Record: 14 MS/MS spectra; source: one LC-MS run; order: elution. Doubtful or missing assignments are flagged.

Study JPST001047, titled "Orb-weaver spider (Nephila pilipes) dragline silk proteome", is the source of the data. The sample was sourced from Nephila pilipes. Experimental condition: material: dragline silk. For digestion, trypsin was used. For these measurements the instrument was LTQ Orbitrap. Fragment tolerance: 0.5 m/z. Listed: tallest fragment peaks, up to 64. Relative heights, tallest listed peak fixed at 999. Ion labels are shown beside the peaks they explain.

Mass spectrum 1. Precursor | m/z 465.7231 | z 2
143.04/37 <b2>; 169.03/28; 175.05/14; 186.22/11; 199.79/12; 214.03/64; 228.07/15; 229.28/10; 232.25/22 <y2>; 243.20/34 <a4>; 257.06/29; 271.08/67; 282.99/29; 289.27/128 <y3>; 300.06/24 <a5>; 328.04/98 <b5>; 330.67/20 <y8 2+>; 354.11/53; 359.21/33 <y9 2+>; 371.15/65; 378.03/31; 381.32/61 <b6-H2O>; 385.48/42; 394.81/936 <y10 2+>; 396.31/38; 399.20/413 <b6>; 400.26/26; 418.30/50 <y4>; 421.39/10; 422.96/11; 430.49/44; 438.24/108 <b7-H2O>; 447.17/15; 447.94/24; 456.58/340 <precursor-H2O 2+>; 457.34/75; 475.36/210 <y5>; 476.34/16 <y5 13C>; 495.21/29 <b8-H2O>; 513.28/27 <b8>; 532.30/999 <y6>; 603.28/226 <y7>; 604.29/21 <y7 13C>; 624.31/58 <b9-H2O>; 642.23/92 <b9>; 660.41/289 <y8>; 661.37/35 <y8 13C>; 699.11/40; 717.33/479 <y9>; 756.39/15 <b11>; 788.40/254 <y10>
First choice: AAAGGAGGEGGR
Certainty: firm
Other contenders: none found
Mods: none
Intensity explained: 87%

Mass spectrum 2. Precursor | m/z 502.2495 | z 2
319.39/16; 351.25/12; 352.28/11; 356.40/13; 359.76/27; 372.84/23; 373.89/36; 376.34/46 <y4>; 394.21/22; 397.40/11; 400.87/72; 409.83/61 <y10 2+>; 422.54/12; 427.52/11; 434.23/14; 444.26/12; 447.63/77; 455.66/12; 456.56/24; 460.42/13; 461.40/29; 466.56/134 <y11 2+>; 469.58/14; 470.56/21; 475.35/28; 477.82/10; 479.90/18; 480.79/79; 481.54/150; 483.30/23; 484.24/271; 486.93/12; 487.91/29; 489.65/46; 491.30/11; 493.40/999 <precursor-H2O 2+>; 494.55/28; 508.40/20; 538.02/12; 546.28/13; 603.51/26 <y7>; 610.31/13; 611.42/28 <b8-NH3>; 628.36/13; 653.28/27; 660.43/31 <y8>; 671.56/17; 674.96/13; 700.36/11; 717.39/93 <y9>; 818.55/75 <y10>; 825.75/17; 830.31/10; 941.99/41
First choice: ANTGGGGLGGSR
Certainty: firm
Other contenders: none found
Mods: none
Intensity explained: 52%

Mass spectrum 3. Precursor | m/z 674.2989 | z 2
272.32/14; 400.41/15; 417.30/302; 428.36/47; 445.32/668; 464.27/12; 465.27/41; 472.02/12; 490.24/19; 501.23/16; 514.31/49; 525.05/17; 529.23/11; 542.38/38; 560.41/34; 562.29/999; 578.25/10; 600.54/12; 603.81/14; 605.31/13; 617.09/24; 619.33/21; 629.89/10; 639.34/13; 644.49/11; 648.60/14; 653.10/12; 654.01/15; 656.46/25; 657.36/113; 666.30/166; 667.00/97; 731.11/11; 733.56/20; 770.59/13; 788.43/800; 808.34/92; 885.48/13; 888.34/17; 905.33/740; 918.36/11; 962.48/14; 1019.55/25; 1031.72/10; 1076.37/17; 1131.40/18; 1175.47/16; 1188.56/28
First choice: no reliable match

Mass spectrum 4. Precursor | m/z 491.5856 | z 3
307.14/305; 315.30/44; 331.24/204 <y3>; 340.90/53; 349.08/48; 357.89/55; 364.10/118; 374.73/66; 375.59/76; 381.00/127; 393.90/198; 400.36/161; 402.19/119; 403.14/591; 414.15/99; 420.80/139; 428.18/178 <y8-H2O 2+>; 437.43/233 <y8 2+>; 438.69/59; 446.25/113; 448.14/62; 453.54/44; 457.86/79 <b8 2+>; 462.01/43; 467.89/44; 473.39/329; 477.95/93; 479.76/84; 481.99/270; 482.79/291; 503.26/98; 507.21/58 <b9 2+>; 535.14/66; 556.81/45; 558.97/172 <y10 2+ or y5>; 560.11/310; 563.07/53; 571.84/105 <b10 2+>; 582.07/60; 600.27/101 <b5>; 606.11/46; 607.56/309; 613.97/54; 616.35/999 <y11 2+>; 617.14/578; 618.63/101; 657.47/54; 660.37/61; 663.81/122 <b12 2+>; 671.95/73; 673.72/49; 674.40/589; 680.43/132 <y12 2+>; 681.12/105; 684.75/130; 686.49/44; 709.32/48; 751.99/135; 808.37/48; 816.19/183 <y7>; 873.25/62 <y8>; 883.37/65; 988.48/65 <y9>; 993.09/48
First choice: LKDKN[+0.9840]GPC[+57.0215]VEPSK
Certainty: firm
Other contenders: none found
Mods: deamidation on N5 and carbamidomethylation on C8
Intensity explained: 28%

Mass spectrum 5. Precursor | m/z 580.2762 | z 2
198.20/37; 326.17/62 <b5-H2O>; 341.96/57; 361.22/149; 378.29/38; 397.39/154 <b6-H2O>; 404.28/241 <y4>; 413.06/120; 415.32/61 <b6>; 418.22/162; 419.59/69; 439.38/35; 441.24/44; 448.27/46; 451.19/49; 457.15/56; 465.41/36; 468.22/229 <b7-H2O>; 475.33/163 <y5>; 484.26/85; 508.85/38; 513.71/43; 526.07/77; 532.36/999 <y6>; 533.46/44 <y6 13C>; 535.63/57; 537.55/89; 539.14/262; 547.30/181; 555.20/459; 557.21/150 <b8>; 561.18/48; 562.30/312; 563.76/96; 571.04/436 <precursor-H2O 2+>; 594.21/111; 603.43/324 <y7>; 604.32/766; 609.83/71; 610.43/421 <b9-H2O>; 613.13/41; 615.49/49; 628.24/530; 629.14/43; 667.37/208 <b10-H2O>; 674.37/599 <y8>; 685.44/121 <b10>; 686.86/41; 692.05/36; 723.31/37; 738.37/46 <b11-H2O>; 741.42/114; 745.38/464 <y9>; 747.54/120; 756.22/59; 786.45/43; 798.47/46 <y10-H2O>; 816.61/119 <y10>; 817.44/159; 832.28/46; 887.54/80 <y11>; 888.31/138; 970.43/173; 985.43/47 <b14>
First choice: GSGAAAAAAGADGGR
Certainty: firm
Other contenders: none found
Mods: none
Intensity explained: 49%

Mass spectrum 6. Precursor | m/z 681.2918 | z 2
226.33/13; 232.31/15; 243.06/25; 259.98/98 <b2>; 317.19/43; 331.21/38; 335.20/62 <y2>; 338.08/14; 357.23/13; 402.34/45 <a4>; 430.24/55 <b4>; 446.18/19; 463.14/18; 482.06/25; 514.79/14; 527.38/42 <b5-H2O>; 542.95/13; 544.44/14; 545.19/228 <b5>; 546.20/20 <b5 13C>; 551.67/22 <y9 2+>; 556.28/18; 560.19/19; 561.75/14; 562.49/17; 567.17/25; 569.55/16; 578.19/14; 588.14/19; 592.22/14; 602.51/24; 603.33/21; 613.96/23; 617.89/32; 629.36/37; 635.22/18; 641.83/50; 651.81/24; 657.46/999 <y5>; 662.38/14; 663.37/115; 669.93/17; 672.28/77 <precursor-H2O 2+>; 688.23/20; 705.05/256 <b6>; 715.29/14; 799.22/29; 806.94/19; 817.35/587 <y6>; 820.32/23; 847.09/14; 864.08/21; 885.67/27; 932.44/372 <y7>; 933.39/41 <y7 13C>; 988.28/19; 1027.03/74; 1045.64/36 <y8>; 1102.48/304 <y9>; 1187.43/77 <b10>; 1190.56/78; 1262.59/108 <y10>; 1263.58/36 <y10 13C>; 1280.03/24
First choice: VC[+57.0215]GIDC[+57.0215]PPQC[+57.0215]R
Certainty: firm
Other contenders: none found
Mods: carbamidomethylation on C2, carbamidomethylation on C6 and carbamidomethylation on C10
Intensity explained: 75%

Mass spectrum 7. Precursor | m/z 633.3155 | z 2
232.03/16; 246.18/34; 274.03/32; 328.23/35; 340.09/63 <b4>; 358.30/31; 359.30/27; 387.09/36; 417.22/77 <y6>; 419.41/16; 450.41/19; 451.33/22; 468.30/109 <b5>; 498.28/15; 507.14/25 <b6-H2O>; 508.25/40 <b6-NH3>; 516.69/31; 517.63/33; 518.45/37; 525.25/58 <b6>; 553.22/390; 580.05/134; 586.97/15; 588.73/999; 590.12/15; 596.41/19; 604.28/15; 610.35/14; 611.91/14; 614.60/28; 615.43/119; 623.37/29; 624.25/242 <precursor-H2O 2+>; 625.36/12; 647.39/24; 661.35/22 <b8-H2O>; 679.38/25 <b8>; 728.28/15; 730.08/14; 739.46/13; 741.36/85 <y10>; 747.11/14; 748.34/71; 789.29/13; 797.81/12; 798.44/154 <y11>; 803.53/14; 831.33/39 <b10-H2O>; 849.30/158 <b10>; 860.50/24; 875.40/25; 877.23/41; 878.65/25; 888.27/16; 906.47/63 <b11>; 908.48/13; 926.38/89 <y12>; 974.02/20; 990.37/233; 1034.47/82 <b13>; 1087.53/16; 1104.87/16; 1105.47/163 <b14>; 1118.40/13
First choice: GPGQQGPGGLGGAAAA
Certainty: firm
Other contenders: none found
Mods: none
Intensity explained: 35%

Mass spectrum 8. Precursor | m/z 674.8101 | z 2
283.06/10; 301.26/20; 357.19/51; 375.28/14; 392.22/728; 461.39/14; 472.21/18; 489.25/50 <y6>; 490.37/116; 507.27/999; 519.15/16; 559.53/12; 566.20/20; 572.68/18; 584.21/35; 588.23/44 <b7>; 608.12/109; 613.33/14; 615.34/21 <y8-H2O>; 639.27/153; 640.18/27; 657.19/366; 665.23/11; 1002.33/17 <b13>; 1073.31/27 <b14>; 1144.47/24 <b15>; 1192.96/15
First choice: GVGYGPGGASGAAAAAD
Certainty: good
Other contenders: none found
Mods: none
Intensity explained: 6%

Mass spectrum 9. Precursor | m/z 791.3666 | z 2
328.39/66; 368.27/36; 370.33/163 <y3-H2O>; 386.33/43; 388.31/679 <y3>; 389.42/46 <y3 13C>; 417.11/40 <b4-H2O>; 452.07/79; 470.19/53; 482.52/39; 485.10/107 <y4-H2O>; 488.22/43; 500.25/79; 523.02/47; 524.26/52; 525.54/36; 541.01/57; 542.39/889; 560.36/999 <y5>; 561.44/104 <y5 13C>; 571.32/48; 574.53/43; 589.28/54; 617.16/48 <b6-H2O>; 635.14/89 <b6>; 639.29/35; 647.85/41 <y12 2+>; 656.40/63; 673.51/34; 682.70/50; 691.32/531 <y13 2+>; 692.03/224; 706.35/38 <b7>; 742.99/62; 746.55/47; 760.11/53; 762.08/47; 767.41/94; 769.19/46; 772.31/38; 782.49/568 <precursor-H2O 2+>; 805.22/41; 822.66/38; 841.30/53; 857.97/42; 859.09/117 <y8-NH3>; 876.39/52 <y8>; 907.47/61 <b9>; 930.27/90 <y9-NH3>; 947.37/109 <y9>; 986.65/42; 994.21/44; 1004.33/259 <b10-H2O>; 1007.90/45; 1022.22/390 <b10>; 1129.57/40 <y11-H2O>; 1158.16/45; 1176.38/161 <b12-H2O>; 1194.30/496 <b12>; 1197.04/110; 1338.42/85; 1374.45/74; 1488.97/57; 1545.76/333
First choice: AESFSIANSDGN[+0.9840]GRR
Certainty: firm
Other contenders: none found
Mods: deamidation on N12
Intensity explained: 60%

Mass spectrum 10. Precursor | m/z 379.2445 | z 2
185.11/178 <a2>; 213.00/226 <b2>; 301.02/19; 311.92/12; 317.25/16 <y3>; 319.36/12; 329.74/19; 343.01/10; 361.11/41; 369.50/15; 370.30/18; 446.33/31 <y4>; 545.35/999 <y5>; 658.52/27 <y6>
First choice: VIVEGLK
Certainty: firm
Other contenders: none found
Mods: none
Intensity explained: 91%

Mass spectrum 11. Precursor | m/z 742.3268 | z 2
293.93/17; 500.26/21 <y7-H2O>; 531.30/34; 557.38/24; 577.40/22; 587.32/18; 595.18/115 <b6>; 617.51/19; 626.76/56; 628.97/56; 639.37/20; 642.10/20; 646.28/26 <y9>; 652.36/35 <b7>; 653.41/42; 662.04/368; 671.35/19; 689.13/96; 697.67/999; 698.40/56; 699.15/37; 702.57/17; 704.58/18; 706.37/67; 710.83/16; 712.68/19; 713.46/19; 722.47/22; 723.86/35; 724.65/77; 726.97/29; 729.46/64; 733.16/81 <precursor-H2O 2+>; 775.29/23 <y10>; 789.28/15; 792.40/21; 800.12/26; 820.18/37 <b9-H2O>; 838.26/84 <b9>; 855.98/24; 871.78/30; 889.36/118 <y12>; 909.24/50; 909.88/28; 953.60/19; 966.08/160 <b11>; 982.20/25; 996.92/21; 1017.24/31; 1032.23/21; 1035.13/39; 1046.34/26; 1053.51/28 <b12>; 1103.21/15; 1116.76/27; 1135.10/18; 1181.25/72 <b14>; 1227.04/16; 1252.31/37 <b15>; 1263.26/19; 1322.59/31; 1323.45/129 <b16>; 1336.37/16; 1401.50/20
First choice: GYGPGYGGEGASGAAAAA
Certainty: firm
Other contenders: none found
Mods: none
Intensity explained: 25%

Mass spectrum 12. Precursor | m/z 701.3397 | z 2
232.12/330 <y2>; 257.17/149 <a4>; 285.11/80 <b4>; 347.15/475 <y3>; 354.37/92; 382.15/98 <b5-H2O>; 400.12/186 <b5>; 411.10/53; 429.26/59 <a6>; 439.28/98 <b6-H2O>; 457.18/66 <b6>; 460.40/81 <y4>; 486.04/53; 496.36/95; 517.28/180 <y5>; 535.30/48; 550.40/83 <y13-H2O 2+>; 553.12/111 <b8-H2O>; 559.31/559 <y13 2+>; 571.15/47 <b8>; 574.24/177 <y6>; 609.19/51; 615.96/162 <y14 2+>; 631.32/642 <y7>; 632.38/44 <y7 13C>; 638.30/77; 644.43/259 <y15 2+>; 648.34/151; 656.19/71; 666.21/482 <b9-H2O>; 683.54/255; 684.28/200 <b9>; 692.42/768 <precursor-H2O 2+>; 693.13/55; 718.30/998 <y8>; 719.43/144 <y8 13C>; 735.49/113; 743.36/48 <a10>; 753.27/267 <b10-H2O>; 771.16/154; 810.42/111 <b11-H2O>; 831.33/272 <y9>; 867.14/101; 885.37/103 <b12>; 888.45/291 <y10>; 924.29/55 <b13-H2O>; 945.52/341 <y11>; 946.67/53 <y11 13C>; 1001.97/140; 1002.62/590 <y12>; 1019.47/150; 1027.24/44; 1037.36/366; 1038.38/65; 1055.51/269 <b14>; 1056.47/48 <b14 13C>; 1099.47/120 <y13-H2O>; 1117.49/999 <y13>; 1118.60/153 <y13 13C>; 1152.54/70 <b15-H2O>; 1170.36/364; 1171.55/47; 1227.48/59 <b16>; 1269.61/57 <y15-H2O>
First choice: GGGLN[+0.9840]GGGLSGGGLN[+0.9840]GR
Certainty: firm
Other contenders: none found
Mods: deamidation on N5 and deamidation on N15
Intensity explained: 80%

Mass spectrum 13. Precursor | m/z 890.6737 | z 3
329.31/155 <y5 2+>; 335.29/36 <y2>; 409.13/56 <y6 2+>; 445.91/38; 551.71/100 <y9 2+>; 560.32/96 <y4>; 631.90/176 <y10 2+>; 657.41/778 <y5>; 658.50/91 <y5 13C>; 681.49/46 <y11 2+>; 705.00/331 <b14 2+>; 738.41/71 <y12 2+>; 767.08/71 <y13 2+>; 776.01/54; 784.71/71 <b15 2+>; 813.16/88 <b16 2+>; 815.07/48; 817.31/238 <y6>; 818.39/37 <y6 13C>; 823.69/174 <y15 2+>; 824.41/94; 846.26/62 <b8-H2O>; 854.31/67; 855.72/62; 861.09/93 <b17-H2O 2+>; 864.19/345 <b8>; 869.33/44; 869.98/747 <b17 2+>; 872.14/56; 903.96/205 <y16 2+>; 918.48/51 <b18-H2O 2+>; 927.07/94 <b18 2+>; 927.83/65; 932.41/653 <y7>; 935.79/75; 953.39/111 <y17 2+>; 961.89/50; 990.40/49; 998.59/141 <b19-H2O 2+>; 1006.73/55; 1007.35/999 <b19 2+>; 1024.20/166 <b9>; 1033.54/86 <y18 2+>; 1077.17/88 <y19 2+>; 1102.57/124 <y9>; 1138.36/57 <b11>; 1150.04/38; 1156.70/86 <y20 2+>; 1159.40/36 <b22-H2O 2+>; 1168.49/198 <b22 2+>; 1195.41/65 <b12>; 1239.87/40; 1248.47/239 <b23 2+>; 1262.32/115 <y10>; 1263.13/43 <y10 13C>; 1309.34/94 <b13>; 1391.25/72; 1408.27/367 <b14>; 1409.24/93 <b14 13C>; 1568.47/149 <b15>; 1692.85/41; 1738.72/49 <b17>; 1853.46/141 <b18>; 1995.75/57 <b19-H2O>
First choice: N[+0.9840]GGQC[+57.0215]SC[+57.0215]VC[+57.0215]GGGNVC[+57.0215]GIDC[+57.0215]PPQC[+57.0215]R
Certainty: good
Other contenders: none found
Mods: deamidation on N1, carbamidomethylation on C5, carbamidomethylation on C7, carbamidomethylation on C9, carbamidomethylation on C15, carbamidomethylation on C19 and carbamidomethylation on C23
Intensity explained: 90%

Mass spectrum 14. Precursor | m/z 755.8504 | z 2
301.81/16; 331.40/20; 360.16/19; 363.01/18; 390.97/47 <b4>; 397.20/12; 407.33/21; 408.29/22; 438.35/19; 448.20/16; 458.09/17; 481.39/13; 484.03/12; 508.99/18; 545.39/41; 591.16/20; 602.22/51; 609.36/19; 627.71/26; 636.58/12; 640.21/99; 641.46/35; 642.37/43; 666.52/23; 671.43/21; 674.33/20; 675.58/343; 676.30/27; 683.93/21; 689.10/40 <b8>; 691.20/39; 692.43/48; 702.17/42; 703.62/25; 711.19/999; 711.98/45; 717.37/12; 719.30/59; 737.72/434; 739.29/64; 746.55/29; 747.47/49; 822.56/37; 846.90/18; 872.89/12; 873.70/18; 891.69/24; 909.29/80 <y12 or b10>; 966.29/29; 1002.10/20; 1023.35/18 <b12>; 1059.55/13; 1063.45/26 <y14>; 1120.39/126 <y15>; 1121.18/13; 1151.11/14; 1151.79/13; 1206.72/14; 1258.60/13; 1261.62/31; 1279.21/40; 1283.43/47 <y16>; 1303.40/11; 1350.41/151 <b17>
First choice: GIGYGPGSGYGGGAGAAAA
Certainty: firm
Other contenders: none found
Mods: none
Intensity explained: 14%